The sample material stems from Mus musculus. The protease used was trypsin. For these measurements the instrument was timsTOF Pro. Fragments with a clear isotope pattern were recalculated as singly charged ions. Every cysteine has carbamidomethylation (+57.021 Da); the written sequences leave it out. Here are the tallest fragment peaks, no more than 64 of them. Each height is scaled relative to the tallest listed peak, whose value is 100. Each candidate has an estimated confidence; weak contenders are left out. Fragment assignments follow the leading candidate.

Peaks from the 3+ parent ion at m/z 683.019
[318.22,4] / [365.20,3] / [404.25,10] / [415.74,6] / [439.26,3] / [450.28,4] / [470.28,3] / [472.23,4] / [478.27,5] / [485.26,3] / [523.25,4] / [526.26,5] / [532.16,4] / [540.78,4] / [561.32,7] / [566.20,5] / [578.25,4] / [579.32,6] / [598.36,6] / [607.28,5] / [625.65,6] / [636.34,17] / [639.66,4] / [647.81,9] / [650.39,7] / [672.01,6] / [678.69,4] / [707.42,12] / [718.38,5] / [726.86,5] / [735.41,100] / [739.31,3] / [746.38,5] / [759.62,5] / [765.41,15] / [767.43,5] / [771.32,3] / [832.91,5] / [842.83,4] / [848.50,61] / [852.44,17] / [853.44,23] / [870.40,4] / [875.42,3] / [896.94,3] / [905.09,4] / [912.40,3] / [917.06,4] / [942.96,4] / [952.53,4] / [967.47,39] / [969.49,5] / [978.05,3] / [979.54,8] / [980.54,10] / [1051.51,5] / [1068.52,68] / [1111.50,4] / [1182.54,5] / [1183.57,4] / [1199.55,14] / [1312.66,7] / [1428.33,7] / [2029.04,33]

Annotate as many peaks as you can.
- 404.25: y4
- 650.39: y6 +FV
- 765.41: y7 +D
- 852.44: y8 +S
- 967.47: y9 +D
- 1068.52: y10 +T
- 1199.55: y11 +M
- 1312.66: y12 +L
- 365.20: b3 +LHN
- 478.27: b4 +I
- 579.32: b5 +T
- 636.34: b6 +G
- 735.41: b7 +V
- 848.50: b8 +L
- 979.54: b9 +M
- 1051.51: y10-NH3
- 526.26: y10-NH3 2+
- 1182.54: y11-NH3
- 647.81: y12-H2O 2+
- 561.32: b5-H2O
- 718.38: b7-NH3
- 415.74: b8-H2O 2+
- 707.42: a7
- 980.54: b9 13C

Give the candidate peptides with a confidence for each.
LHNITGVLMTDSDFVSAVK
Probability: 99%
Runners-up: none found

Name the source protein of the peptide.
A-kinase anchor protein 4 (Akap4, Q60662), residues 389 to 407 (shared; other genes: 1).

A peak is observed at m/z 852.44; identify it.
m/z 852.44 is assigned as y8, that is, the last 8 residues (SDFVSAVK), charge 1+.

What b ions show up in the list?
b3, b4, b5, b6, b7, b8 and b9.

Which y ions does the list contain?
y4, y6, y7, y8, y9, y10, y11 and y12.